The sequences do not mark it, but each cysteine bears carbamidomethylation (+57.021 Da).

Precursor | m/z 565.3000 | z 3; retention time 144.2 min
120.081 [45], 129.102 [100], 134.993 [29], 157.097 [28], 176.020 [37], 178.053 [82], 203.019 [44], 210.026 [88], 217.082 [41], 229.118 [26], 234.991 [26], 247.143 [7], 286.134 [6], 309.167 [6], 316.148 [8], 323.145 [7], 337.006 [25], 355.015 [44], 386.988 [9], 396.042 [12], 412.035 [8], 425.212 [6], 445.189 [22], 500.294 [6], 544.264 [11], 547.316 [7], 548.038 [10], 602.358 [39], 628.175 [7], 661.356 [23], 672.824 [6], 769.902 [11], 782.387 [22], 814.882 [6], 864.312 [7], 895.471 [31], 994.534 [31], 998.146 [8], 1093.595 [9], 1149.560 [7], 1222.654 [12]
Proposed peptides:
1. GVSEVEVVINDFMKK (0.99)
Modified residues: none
Elemental formula: C75H124N18O24S
Monoisotopic mass: 1692.8757 Da
Mass error: +1.5 ppm
Explained intensity: 35%
Bonds covered: 7 of 14
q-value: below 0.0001
Protein's organism: Caenorhabditis elegans
Precursor neutral mass: 1692.878 Da
Annotation:
imm. F 120.081
a2 129.102
b2 157.097
internal VSE 316.148
internal SEVE 445.189
y9(2+) 547.316
y11(2+) 661.356
y6 782.387
y7 895.471
y8 994.534
y9 1093.595
y10 1222.654

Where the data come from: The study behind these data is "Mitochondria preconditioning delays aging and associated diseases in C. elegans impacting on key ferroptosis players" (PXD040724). The sample was taken from Caenorhabditis elegans. About 4000 worms per sample lysed with a TissueLyser II, in-solution tryptic digestion, micro-SPE clean-up, LC-MS/MS on a Q Exactive. Sample conditions: material: whole worms; extract: tryptic digest of worm lysate. Protease: trypsin. The mass spectrometer used for acquisition was Q Exactive.